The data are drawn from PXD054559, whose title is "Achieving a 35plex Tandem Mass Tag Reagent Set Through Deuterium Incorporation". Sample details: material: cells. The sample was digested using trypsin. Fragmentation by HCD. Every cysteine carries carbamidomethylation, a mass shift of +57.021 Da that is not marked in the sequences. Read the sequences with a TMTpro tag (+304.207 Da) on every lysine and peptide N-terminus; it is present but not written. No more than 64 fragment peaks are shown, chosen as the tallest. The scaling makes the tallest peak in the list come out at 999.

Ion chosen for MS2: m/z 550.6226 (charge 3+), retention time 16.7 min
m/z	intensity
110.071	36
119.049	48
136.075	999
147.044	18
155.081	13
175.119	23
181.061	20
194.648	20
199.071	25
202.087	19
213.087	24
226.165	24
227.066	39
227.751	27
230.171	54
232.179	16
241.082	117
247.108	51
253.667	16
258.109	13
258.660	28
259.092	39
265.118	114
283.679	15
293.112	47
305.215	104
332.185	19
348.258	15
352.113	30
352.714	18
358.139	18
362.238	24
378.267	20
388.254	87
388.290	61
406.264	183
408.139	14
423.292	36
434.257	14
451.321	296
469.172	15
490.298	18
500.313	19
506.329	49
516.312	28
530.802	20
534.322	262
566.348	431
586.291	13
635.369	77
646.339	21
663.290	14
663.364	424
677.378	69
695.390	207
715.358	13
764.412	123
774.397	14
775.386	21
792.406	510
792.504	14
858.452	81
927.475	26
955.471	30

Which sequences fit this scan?
TQEEYEDK
ID confidence: high

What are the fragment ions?
136.08 Imm-Y; 226.17 y1++; 241.08 internal EE-H2O; 258.11 internal QE; 259.09 internal EE; 265.12 internal EY-CO; 283.68 y2++; 293.11 internal EY; 305.22 tag ion; 378.27 a1; 406.26 b1; 408.14 internal YED; 451.32 y1; 506.33 a2; 516.31 b2-H2O; 534.32 b2; 566.35 y2; 635.37 a3; 646.34 b3-NH3; 663.36 b3; 677.38 y3-H2O; 695.39 y3; 764.41 a4; 774.40 b4-H2O; 775.39 b4-NH3; 792.41 b4; 858.45 y4; 927.48 a5; 955.47 b5

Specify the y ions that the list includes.
y1, y2, y3 and y4.

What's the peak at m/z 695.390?
What appears at m/z 695.390 is y3, namely the last 3 residues (EDK), charge 1+.